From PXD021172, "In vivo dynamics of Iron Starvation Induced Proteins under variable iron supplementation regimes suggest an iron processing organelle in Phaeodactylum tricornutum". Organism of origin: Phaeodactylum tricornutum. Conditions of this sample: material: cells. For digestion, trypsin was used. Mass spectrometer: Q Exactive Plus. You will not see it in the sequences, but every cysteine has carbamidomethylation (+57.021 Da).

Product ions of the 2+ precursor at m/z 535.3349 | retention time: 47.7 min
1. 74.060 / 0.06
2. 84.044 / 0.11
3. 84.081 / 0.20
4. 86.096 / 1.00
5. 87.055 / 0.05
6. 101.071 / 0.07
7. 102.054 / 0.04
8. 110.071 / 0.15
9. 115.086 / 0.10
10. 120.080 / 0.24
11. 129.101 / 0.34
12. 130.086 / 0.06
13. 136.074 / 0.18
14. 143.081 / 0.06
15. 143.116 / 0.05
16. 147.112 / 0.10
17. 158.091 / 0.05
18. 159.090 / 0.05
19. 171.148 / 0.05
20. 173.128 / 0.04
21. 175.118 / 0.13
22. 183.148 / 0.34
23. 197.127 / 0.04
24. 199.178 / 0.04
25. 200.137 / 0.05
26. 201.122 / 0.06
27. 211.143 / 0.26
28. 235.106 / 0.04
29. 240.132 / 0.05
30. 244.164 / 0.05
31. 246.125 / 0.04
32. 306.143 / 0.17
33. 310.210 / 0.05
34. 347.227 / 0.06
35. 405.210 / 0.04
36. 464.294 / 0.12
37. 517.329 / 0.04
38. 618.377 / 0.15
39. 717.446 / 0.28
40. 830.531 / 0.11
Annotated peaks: 147.11: y1 +K, 347.23: y3 +SL, 517.33: y5 +GL, 618.38: y6 +T, 717.45: y7 +V, 830.53: y8 +L, 464.29: y9^2+ +P, 143.08: b2 +AA, 240.13: b3 +P, 129.10: y1-H2O, 130.09: y1-NH3, 115.09: a2, 173.13: internal VT-CO, 183.15: internal PL-CO, 201.12: internal VT, 211.14: internal PL, 310.21: internal PLV, 74.06: T immonium, 84.08: K-NH3 immonium, 86.10: L/I immonium
Candidate: AAPLVTGLSLK
Confidence: high
Close rivals: none
Formula: C49H88N12O14; Error: +0.9 ppm; Bond coverage: 7 of 10; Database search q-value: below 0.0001; Protein match: BZIP transcription factor (ptbZIP8, F8WL64); Observed mass: 1068.655 Da